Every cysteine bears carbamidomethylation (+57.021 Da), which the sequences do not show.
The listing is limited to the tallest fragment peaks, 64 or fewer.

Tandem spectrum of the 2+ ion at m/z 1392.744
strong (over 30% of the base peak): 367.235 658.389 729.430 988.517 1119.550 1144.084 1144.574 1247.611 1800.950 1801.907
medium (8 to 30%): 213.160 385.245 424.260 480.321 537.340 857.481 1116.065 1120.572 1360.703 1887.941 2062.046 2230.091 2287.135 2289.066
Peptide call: IVATIGPASSSPETLLQMMQAGLDVVR, probability 0.99
Modifications: none
Chemical formula: C120H206N32O39S2
Calculated monoisotopic mass: 2783.4561 Da
Backbone bonds with an ion: 14 of 26
Order not fixed by the main ion series: I1-V2, A3-T4, P7-A8, P12-L15, G22-R27
Peak identities: {"1800.950": "y(16)", "367.235": "b(4)-H2O", "988.517": "y(9)", "658.389": "y(6)", "1119.550": "y(10)", "1247.611": "y(11)", "729.430": "y(7)", "1144.084": "y(22)^2+", "2287.135": "y(22)", "2230.091": "y(21)", "1360.703": "y(12)", "1887.941": "y(17)", "480.321": "b(5)-H2O", "385.245": "b(4)", "857.481": "y(8)", "213.160": "b(2)", "2062.046": "y(19)", "537.340": "b(6)-H2O"}

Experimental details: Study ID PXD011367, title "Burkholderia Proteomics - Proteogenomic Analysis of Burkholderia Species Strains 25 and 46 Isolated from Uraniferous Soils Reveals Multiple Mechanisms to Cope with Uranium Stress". Source species: Burkholderia sp. H5.7(2011). Sample conditions: strain: SRS-46; genome: SAMN08567954; material: cells; treatment: untreated (no uranium); dose: 0 µM uranium; time: 1 day; medium: 4 M medium with 0.04% yeast extract. The sample was digested using trypsin. The mass spectrometer was Q Exactive.